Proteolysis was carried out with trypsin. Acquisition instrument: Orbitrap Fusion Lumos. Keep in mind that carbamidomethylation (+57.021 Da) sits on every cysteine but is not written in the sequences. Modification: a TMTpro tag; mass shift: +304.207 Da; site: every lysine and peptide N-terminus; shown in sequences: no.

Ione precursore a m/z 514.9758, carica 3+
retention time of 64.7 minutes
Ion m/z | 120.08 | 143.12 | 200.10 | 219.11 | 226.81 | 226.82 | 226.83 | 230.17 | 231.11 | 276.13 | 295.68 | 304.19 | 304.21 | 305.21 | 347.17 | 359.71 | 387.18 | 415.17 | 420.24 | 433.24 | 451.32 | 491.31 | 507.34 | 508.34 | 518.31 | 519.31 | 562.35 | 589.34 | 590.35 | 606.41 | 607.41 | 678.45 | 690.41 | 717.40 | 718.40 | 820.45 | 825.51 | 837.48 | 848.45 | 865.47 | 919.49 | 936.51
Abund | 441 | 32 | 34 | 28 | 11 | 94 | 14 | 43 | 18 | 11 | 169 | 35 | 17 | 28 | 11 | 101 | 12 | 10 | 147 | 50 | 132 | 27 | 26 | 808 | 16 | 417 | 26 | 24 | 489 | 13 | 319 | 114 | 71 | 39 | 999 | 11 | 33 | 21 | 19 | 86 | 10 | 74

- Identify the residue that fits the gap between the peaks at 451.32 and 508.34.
  The spacing comes out at 57.02. That corresponds to glycine (G), residue mass 57.02.

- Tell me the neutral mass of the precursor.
  1541.906 Da, where the mass equals 3 times (m/z − 1.00728).

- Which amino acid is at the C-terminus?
  Lysine, K.

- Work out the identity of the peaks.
  451.32: y1 +K, 508.34: y2 +G, 607.41: y3 +V, 304.21: y3^2+, 678.45: y4 +A, 825.51: y5 +F, 420.24: b1 +D, 519.31: b2 +V, 590.35: b3 +A, 718.40: b4 +Q, 865.47: b5 +F, 936.51: b6 +A, 848.45: b5-NH3, 919.49: b6-NH3, 491.31: a2, 690.41: a4, 837.48: a5, 200.10: internal-AQ, 219.11: internal-FA, 276.13: internal-QF, 347.17: internal-AQF, 120.08: Imm-F, 305.21: intact tag

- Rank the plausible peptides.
  DVAQFAVGK
Match confidence: high, 99%
Other contenders: none in contention

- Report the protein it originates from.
  A rare lipoprotein A (rlpA, Q6MI39), residues 189 to 197.

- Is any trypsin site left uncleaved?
  Zero.

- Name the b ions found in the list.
  b1, b2, b3, b4, b5 and b6.

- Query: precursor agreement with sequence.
  We calculate m/z 514.9760, so the error is -0.5 ppm.